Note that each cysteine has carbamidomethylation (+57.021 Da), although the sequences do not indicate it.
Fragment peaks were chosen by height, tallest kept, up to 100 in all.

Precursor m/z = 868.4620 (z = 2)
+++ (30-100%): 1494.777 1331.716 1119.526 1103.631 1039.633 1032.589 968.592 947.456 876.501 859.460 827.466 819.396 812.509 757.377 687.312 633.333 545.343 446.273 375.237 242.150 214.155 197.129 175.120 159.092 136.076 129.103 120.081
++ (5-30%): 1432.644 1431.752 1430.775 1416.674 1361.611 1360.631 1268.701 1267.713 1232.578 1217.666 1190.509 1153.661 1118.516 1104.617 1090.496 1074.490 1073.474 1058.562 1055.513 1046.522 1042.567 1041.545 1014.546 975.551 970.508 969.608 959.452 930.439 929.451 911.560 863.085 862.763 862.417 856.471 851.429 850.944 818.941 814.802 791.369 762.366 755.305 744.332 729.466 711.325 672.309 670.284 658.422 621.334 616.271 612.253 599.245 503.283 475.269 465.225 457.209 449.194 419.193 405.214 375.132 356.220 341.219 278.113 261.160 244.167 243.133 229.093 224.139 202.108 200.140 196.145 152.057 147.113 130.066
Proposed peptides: {"QLYNNAGVM[+15.9949]ALVASLR": "very high, 99%"}
Elemental formula: C75H126N22O23S
Precursor error: +0.4 ppm
Intensity explained: 40%
Cleavages seen: 12 of 15
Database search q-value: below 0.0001
From protein: SPX domain-containing protein (Esi_0070_0005, D8LS38)
Location: 128-143
Observed mass: 1734.909 Da
Residues whose order the peaks leave open: Q1-L2, G7-V8, S14-L15
Peaks accounted for: 175.120: y1+; 375.237: y3+; 446.273: y4+; 545.343: y5+; 658.422: y6+; 729.466: y7+; 876.501: y8+; 1032.589: y10+; 1103.631: y11+; 1217.666: y12+; 1331.716: y13+; 1494.777: y14+; 242.150: b2+; 405.214: b3+; 968.592: y10-CH4SO+; 1039.633: y11-CH4SO+; 1267.713: y13-CH4SO+; 1430.775: y14-CH4SO+; 224.139: b2-H2O+; 616.271: b5-NH3+; 687.312: b6-NH3+; 744.332: b7-NH3+; 214.155: a2+; 859.460: precursor-H2O++; 136.076: imm. Y

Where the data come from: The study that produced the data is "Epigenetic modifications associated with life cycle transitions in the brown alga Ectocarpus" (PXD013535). The sample under study is from Ectocarpus siliculosus. Recorded for this sample: strain: Ec32; material: histones from isolated nuclei; extract: acid-extracted histones, SDS-PAGE gel band, protease digest. The proteins underwent trypsin digestion. The spectra come from Q Exactive HF-X, and fragmentation was by HCD.